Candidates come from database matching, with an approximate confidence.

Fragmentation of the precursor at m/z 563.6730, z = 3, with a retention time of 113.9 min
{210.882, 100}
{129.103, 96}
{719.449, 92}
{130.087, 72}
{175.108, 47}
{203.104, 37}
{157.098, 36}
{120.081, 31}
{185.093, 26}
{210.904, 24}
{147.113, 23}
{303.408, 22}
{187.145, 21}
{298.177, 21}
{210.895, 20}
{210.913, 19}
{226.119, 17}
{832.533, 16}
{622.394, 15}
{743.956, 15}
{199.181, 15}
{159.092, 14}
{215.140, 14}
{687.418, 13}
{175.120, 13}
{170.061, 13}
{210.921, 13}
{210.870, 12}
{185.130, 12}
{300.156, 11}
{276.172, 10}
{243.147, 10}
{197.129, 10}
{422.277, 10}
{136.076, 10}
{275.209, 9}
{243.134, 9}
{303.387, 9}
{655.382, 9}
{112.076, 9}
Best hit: TTIEGLNKLPSLFKK
Match confidence: 0.99
Other contenders: none close
PTMs: none
Calculated monoisotopic mass: 1687.9873 Da
Mass error: +5.9 ppm
Bond coverage: 8 of 14
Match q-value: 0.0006
Source protein: HL08109p (Acaa, Q9VL70)
Protein positions: 229-243
Observed mass: 1687.997 Da
Peaks accounted for:
y1-H2O	129.10
y6	719.45
y1-NH3	130.09
a2	175.11
b2	203.10
imm. F	120.08
b2-H2O	185.09
y1	147.11
int(TI-CO)	187.15
b3-H2O	298.18
y7	832.53
y5	622.39
y13^2	743.96
int(TI)	215.14
y12^2	687.42
int(IEG)	300.16
int(FK)	276.17
int(NK)	243.15
int(TI-H2O)	197.13
y3	422.28
y2	275.21
int(IE)	243.13

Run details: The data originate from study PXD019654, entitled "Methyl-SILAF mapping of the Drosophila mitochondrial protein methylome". Organism(s): Drosophila melanogaster. The proteins had been digested by trypsin. The peptide ions were fragmented by HCD.